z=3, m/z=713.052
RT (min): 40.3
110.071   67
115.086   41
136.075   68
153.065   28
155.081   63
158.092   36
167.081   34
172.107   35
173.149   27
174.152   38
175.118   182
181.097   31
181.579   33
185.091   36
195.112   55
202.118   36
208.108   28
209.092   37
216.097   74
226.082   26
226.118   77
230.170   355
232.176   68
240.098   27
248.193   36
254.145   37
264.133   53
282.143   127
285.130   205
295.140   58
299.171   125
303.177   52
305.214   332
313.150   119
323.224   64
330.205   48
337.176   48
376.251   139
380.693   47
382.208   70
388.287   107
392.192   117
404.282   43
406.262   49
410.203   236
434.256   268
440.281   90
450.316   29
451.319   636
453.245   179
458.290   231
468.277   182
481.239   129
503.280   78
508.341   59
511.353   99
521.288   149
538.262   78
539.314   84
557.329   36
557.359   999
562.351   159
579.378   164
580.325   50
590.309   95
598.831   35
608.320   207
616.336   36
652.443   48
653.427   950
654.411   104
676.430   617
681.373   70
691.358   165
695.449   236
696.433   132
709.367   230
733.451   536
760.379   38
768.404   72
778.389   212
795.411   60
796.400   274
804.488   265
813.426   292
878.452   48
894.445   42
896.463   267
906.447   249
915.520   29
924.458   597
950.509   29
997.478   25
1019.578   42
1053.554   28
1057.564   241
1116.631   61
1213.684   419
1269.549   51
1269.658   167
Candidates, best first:
1. (+304.21)-ESSTSQPPSQAGPQK(+304.21) | 99%
Modified residues: a TMTpro tag on the N-terminus and a TMTpro tag on K15
Chemical formula: C78[13C]14H151N21[15N]4O32
Protein: G2 and S phase-expressed protein 1 (Gtse1, Q8R080)
Location: 198-212
Organism: Mus musculus
Fragment assignments:
451.319  y1
579.378  y2
676.430  y3
733.451  y4
804.488  y5
1019.578  y7
1116.631  y8
1213.684  y9
434.256  b1
521.288  b2
608.320  b3
709.367  b4
796.400  b5
924.458  b6
562.351  y2-17
330.205  y3-17^2
915.520  y6-17
598.831  y9-17^2
503.280  b2-18
590.309  b3-18
691.358  b4-18
778.389  b5-18
906.447  b6-18
406.262  a1
580.325  a3
681.373  a4
768.404  a5
896.463  a6
226.118  internal AGP
264.133  internal PPS-18
282.143  internal PPS
295.140  internal SQP-18
313.150  internal SQP
410.203  internal SQPP
481.239  internal PPSQA
538.262  internal PPSQAG
305.214  tag ion

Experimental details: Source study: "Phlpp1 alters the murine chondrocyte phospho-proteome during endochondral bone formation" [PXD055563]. Taxon: Mus musculus. Experimental condition: material: chondrocytes; extract: total protein (unenriched); fraction: 09. Protease used: trypsin. The spectra were recorded on Orbitrap Fusion Lumos.